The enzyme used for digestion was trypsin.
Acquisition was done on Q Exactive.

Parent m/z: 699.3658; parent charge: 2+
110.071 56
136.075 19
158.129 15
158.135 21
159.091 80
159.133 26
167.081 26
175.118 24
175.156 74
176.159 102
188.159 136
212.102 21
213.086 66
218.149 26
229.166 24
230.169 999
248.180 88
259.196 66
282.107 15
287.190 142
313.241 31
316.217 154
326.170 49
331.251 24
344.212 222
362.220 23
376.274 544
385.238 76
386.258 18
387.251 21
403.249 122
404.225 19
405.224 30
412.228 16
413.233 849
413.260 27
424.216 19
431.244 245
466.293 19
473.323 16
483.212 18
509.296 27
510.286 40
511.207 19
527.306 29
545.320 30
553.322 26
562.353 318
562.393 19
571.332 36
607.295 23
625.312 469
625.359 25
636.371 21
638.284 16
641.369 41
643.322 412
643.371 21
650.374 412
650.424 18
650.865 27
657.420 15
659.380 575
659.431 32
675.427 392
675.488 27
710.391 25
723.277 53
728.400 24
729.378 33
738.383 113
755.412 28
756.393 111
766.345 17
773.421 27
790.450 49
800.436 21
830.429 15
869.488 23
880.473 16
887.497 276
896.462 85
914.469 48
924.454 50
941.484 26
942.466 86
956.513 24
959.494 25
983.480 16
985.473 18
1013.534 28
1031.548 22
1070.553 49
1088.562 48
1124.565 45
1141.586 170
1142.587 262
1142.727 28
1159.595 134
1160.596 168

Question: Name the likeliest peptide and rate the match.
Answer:
  (tmt)-GGS(ph)PDLWK(tmt) | confident

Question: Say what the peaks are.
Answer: 376.274 (y1), 562.353 (y2), 287.190 (b1), 344.212 (b2), 511.207 (b3), 413.233 (b3-H3PO4), 510.286 (b4-H3PO4), 625.312 (b5-H3PO4), 259.196 (a1), 316.217 (a2), 483.212 (a3), 650.374 (parent-H3PO4 2+), 326.170 (internal-PDL), 159.091 (immonium W), 230.169 (intact tag)

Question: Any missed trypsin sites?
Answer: Missed sites: 0.